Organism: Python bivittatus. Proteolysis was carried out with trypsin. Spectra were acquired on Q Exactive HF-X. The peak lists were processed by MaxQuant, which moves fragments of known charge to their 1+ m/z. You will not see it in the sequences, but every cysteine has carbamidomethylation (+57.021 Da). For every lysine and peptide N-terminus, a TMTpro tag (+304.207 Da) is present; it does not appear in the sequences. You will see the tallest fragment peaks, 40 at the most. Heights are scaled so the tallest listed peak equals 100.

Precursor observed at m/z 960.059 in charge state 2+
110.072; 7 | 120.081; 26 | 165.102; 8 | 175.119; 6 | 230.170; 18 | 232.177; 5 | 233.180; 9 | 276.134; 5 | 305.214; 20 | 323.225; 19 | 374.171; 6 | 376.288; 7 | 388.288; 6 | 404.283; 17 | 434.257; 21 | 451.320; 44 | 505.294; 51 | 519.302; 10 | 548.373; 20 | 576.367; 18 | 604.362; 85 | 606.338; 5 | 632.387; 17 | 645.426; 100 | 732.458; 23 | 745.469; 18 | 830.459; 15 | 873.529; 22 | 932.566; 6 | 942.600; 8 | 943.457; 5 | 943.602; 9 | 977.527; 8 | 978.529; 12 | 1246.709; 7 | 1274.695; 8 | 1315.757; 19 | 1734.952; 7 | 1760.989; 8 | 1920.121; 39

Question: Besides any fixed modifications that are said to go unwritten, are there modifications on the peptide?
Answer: None to report.

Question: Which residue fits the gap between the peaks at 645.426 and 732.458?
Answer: Gap 87.032: serine (S), residue mass 87.032.

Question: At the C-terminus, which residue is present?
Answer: Lysine, written K.

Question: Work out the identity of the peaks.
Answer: y1 +K = 451.320; y2 +P = 548.373; y3 +P = 645.426; y4 +S = 732.458; y6 +PL = 942.600; y9 +PEF = 1315.757; b1 +E = 434.257; b2 +A = 505.294; b3 +V = 604.362; b5 +PE = 830.459; b6 +F = 977.527; b9 +PLS = 1274.695; a3 = 576.367; int PEF = 374.171; Imm-F = 120.081; intact tag = 305.214; y6 isotope = 943.602

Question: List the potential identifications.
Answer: {"EAVPEFPLSPPK": "very high"}

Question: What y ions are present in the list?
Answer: y1, y2, y3, y4, y6 and y9.

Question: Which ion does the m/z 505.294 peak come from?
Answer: The annotation at m/z 505.294 is b2, which stands for the first 2 residues (EA), charge 1+.